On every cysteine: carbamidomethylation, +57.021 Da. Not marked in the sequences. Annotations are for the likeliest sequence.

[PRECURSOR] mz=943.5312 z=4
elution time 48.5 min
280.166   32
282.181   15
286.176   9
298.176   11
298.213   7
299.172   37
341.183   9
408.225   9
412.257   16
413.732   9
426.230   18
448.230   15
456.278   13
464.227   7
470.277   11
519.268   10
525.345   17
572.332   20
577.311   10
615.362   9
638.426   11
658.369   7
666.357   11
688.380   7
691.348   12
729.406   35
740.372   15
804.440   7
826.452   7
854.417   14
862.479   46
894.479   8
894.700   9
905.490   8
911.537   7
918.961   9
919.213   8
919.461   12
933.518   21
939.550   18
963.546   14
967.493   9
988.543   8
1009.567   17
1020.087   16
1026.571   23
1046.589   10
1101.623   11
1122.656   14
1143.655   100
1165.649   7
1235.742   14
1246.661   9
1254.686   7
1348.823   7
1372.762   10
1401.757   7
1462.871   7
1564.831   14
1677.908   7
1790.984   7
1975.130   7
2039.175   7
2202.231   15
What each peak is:
666.357: y6
862.479: y8
933.518: y9
1143.655: y11
572.332: y11²⁺
1372.762: y13
299.172: b3
412.257: b4
525.345: b5
638.426: b6
1009.567: b9
1122.656: b10
1235.742: b11
1348.823: b12
1462.871: b13
963.546: b17²⁺
2039.175: b18
1020.087: b18²⁺
2202.231: b19
1101.623: b19²⁺
1254.686: y12-NH3
280.166: internal-PVT-H2O
282.181: internal-PLA
298.176: internal-PVT
298.213: internal-ALL
448.230: internal-PVHN
464.227: internal-PTHQ
577.311: internal-PTHQI
615.362: internal-PLAPVH
658.369: internal-PVHNPI
740.372: internal-PTHQIY
Possible sequences: {"VQALLLNQELLLNPTHQIYPVTQPLAPVHNPISV selected as M+1": "90%"}
PTMs: none
Molecular formula: C174H281N45O48
From protein: Beta-casein (CSN2, P05814)
Location: 193-226
Organism: Homo sapiens
Observed mass: 3770.096 Da (M+1 peak)
Order taken from the database: V1-A3, N7-E9, P14-Q17, P20-V21, T22-Q23, P24-L25, P27-V28, H29-V34

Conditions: Sample source (organism): Homo sapiens. Sample details: material: breast milk. Precursors were fragmented using HCD.